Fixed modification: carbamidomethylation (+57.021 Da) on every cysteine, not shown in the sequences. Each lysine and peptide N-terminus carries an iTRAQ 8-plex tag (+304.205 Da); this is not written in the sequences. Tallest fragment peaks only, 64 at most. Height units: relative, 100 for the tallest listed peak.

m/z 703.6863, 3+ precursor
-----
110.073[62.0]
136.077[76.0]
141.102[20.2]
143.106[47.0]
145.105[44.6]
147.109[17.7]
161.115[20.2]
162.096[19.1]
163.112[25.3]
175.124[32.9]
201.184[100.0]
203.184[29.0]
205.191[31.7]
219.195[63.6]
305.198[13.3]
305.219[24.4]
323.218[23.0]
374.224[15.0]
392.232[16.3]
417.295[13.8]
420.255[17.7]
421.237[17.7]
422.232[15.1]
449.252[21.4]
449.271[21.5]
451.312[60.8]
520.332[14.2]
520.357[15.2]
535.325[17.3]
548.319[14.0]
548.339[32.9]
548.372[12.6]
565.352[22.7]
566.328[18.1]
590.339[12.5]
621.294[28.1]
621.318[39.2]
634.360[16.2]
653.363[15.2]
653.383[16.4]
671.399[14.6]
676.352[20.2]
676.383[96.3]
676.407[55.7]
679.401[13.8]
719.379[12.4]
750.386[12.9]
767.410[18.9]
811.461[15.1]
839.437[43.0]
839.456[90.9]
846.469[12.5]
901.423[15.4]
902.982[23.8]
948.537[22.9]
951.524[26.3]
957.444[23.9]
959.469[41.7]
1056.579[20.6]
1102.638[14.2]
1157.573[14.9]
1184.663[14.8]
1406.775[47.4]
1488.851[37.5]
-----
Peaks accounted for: 676.383 [b4], 839.456 [b5], 136.077 [immonium Y], 451.312 [y1], 548.339 [b3], 449.271 [b2], 449.252 [y5-NH3 2+], 767.410 [y4], 566.328 [y2], 653.383 [y3], 392.232 [b1], 811.461 [a5], 1157.573 [y8], 520.332 [a3], 750.386 [y4-NH3]
ID: SGVQYIADGFNSDK
ID confidence: 99%
Chemical formula: C79[13C]14H145N23[15N]2O30
Monoisotopic mass: 2108.1000 Da
Precursor error: -29.8 ppm
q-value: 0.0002
Neutral mass: 2108.037 Da
Residues whose order the peaks leave open: A7-F10

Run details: The sample analysed here came from Arachis hypogaea. Sample conditions: run type: fraction series; material: shell; extract: high-pH reversed-phase peptide fraction; itraq channels: mixed treatment conditions. The protein sample was treated with trypsin for digestion. Instrument for these spectra: TripleTOF 5600.